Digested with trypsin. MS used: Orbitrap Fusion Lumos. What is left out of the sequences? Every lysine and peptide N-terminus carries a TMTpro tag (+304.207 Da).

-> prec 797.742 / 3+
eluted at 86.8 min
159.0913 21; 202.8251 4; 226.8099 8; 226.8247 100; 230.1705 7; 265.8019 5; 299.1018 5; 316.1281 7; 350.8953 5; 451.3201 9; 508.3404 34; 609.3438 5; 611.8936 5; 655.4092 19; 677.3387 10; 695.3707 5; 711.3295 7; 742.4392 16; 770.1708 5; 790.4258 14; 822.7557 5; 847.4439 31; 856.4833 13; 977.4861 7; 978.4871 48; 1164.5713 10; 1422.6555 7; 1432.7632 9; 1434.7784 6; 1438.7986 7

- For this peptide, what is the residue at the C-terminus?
  It is lysine (K).

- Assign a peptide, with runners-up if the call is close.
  {"ENELGMWEELNSFGK": "almost certain"}

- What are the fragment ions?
  451.32 (y1 +K), 508.34 (y2 +G), 655.41 (y3 +F), 742.44 (y4 +S), 856.48 (y5 +N), 677.34 (b3 +ENE), 790.43 (b4 +L), 847.44 (b5 +G), 978.49 (b6 +M), 1164.57 (b7 +W), 1422.66 (b9 +EE), 316.13 (internal-WE), 159.09 (imm(W))

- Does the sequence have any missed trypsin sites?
  It has none.

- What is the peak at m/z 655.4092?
  Peak at m/z 655.4092, assigned y3: the last 3 residues (FGK), charge 1+.

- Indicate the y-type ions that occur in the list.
  y1, y2, y3, y4 and y5.

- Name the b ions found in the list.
  b3, b4, b5, b6, b7 and b9.